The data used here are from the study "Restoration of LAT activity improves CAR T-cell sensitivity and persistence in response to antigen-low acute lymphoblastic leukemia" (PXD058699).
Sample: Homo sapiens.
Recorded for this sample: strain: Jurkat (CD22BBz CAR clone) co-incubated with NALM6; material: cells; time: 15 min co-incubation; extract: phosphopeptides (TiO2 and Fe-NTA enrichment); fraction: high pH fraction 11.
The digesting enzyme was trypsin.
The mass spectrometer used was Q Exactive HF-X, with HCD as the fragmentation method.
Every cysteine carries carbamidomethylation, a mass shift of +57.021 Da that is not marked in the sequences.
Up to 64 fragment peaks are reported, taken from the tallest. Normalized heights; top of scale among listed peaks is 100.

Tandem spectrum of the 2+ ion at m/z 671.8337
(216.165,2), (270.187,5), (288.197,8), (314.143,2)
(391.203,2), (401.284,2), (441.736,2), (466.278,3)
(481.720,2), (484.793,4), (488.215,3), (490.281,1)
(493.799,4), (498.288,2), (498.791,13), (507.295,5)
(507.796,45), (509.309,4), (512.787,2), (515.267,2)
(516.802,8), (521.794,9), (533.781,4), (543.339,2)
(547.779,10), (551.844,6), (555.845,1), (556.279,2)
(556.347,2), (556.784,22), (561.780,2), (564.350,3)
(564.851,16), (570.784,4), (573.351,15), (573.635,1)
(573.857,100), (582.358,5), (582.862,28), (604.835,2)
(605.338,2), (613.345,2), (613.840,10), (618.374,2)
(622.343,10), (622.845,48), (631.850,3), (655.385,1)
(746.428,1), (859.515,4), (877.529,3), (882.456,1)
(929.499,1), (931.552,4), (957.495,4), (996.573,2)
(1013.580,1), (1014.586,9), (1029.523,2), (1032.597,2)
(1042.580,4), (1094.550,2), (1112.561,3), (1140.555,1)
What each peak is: parent-H3PO4^2 622.85, y9-H3PO4^2 556.78, b9-H3PO4^2 547.78, y2 288.20, y2-H2O 270.19, b8-H3PO4 957.50, y8-H3PO4 931.55, y9-H3PO4 1112.56, y8-H3PO4^2 466.28, b9-H3PO4 1094.55, y8 1029.52, y8^2 515.27, b2 314.14, y3 401.28, b2-H3PO4 216.17, y6-H3PO4 655.39
ID: K[Label:2H(4)]T[Phospho]NR[Label:13C(6)]GS[Phospho]QLHK[Label:2H(4)]
Probability correct: 99%
Next best: none close
Modified residues: a SILAC label on K1, phosphorylation on T2, a heavy SILAC label on R4, phosphorylation on S6 and a SILAC label on K10
Theoretical neutral mass: 1341.6503 Da
Cleavages seen: 3 of 9
Source protein: Phosphatidylinositol 4-kinase alpha (PI4KA, P42356)
Measured neutral mass: 1341.653 Da